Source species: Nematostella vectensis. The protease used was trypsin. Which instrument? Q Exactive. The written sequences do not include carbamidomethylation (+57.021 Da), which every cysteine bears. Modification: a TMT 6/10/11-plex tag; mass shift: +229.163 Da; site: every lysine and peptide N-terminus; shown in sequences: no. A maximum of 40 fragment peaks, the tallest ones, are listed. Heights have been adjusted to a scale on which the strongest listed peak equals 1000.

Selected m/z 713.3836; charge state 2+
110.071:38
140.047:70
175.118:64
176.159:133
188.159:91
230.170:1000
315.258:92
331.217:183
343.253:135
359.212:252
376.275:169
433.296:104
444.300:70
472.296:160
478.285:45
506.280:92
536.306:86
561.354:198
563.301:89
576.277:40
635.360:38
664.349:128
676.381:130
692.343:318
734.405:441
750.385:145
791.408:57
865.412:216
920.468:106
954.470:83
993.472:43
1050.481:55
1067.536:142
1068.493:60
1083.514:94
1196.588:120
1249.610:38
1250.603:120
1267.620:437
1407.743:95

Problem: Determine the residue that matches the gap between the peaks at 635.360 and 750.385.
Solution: Measured gap 115.025 versus residue mass 115.027: a match to aspartate (D).

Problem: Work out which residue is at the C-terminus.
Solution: Lysine [K].

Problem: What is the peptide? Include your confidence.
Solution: LEYDDQGK, 99%

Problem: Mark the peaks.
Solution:
* 376.275 = y1
* 433.296 = y2
* 561.354 = y3
* 676.381 = y4
* 791.408 = y5
* 954.470 = y6
* 1083.514 = y7
* 343.253 = b1
* 472.296 = b2
* 635.360 = b3
* 750.385 = b4
* 865.412 = b5
* 993.472 = b6
* 315.258 = a1
* 444.300 = a2
* 230.170 = intact tag

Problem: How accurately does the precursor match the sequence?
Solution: The deviation from the calculated m/z of 713.3849 is -1.9 ppm.

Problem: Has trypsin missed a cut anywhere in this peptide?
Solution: Zero.

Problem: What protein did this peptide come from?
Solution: Actin-like protein 6A (NEMVEDRAFT_v1g157748, A7REX7), residues 418 to 425.

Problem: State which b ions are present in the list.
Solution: b1, b2, b3, b4, b5 and b6.